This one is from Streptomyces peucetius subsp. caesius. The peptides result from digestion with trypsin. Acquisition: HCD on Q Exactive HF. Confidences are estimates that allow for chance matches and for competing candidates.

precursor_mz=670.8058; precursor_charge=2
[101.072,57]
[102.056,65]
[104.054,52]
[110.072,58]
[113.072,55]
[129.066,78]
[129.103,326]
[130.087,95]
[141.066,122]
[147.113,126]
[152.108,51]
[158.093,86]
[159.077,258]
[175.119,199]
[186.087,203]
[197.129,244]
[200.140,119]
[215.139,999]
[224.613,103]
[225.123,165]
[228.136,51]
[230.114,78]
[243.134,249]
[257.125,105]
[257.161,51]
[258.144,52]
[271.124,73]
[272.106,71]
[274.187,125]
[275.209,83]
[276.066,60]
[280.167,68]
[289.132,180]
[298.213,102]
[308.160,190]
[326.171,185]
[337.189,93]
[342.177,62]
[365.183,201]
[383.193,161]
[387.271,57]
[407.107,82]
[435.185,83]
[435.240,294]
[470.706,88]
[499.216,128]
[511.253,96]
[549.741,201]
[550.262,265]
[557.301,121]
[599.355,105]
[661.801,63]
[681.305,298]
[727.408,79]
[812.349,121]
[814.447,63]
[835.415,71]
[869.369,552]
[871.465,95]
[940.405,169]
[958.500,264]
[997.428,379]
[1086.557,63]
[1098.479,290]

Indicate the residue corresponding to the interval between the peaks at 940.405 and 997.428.
For a gap of 57.023, the match is glycine (G), with residue mass 57.021.

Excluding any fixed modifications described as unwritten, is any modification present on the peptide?
Reportable modification: yes; carbamidomethylation on C10.

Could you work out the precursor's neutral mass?
A neutral mass of 1339.597 Da follows from (m/z − 1.00728) × 2.

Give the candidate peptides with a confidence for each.
ELTGAGMMDC[+57.0215]KK
Confidence: 0.99

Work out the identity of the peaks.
{"101.072": "int. GA-CO", "102.056": "a1", "104.054": "imm. M", "129.066": "int. GA", "129.103": "y1-H2O", "130.087": "y1-NH3", "141.066": "int. TG-H2O", "147.113": "y1", "159.077": "int. TG", "186.087": "int. GAG", "215.139": "a2", "225.123": "b2-H2O", "230.114": "int. TGA", "243.134": "b2", "275.209": "y2", "276.066": "int. DC[+57.0215]", "289.132": "int. C[+57.0215]K", "326.171": "b3-H2O", "383.193": "b4-H2O", "407.107": "int. MDC[+57.0215]", "435.185": "y7^2", "435.240": "y3", "470.706": "y8^2", "499.216": "y9^2", "511.253": "b6-H2O", "549.741": "y10^2", "550.262": "y4", "661.801": "precursor-H2O^2", "681.305": "y5", "812.349": "y6", "869.369": "y7", "940.405": "y8", "997.428": "y9", "1098.479": "y10"}

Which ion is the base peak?
mz=215.139; ion=a2; description=the first 2 residues (EL), charge 1+, minus CO

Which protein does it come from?
Elongation factor Ts (tsf, A0ABY6ICE8), residues 14 to 25.